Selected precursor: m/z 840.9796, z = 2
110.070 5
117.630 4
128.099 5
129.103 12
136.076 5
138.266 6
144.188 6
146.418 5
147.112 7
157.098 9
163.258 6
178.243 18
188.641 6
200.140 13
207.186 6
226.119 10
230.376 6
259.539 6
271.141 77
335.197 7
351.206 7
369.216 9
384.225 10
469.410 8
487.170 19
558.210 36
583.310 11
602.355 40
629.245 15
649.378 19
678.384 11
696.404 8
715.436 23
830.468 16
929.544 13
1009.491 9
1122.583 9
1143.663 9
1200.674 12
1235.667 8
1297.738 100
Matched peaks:
| m/z | ion |
|---|---|
| 147.112 | y1 +K |
| 335.197 | y3 +TS |
| 602.355 | y6 +PAV |
| 715.436 | y7 +L |
| 830.468 | y8 +D |
| 929.544 | y9 +V |
| 1143.663 | y11 +TI |
| 1200.674 | y12 +G |
| 1297.738 | y13 +P |
| 649.378 | y13²⁺ |
| 157.098 | b2 +GV |
| 271.141 | b3 +N |
| 384.225 | b4 +L |
| 129.103 | a2 |
| 369.216 | internal-LPGT |
| 583.310 | internal-PGTIVD |
First choice: GVNLPGTIVDLPAVTSK [0.99]
Modifications: none
Molecular formula: C75H129N19O24
Precursor mass error: -0.7 ppm
Cleavages seen: 11 of 16
From protein: Pyruvate kinase (pyk-2, Q23539)
Position in protein: 192-208
Species: Caenorhabditis elegans
Precursor neutral mass: 1679.945 Da

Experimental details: Species: Caenorhabditis elegans. Recorded for this sample: material: whole body; genotype: wild type; treatment: Escherichia coli OP50 (control); time: 12 h post L4 (young adult); medium: peptone-free medium plates. The protein sample was treated with trypsin for digestion. For these measurements the instrument was Orbitrap Fusion Lumos and fragmentation was done by HCD.